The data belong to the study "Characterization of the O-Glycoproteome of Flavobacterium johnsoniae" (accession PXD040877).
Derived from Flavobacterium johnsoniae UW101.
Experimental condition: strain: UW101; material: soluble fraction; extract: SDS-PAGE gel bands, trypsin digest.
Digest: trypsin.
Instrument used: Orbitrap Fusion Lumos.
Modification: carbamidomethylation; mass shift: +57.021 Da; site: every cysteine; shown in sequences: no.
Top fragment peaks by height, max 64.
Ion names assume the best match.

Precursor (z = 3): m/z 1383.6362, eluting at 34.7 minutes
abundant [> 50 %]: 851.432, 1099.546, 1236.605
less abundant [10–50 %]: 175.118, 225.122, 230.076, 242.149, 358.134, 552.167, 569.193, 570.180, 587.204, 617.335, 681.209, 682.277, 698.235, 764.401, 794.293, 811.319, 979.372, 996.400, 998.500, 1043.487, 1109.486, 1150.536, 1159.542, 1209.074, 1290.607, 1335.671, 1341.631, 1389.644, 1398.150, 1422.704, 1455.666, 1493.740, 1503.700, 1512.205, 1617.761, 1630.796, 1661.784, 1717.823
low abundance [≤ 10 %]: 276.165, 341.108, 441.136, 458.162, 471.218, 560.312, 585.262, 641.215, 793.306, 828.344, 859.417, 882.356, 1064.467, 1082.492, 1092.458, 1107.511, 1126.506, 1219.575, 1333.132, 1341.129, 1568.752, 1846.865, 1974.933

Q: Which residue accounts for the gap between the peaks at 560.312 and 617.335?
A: The separation is 57.023, consistent with glycine (G) at residue mass 57.021.

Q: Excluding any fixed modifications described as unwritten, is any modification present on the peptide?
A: Nope.

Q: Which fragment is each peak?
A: 175.118 y_1+ +R | 276.165 y_2+ +T | 560.312 y_5+ +GNL | 617.335 y_6+ +G | 764.401 y_7+ +F | 851.432 y_8+ +S | 998.500 y_9+ +F | 1099.546 y_10+ +T | 1236.605 y_11+ +H | 1335.671 y_12+ +V | 1422.704 y_13+ +S | 1493.740 y_14+ +A | 1630.796 y_15+ +H | 1717.823 y_16+ +S | 859.417 y_16++ | 1846.865 y_17+ +E | 1974.933 y_18+ +Q | 1159.542 y_21++ +SQQ | 1209.074 y_22++ +V | 1290.607 y_23++ +Y | 1341.129 y_24++ +T | 1398.150 y_25++ +N | 1455.666 y_26++ +D | 1512.205 y_27++ +I | 1568.752 y_28++ +L | 242.149 b_2+ +IQ | 471.218 b_4+ +ND | 585.262 b_5+ +N | 828.344 b_7+ +NE | 1126.506 b_10+ +ANL | 1219.575 y_11-NH3+ | 1043.487 y_19-NH3++ | 1107.511 y_20-NH3++ | 1150.536 y_21-H2O++ | 1389.644 y_25-NH3++ | 1503.700 y_27-NH3++ | 225.122 b_2-NH3+ | 682.277 b_6-NH3+ | 811.319 b_7-NH3+ | 882.356 b_8-NH3+ | 996.400 b_9-NH3+ | 1109.486 b_10-NH3+ | 230.076 internal ND | 358.134 internal QND | 458.162 internal NDNN | 1341.631 y_24++ M+1

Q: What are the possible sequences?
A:
  IQNDNNEANLIDNTYVSQQQESHASVHTFSFGGNLTR | almost certain, 99%

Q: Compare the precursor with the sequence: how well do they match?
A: The m/z calculates to 1383.6479, so the error is -8.5 ppm.

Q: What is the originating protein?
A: FeS assembly protein SufD (Fjoh_1180, A5FKQ4), residues 230 to 266.

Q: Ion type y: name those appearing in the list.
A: y1, y2, y5, y6, y7, y8, y9, y10, y11, y12, y13, y14, y15, y16, y17, y18, y21, y22, y23, y24, y25, y26, y27 and y28.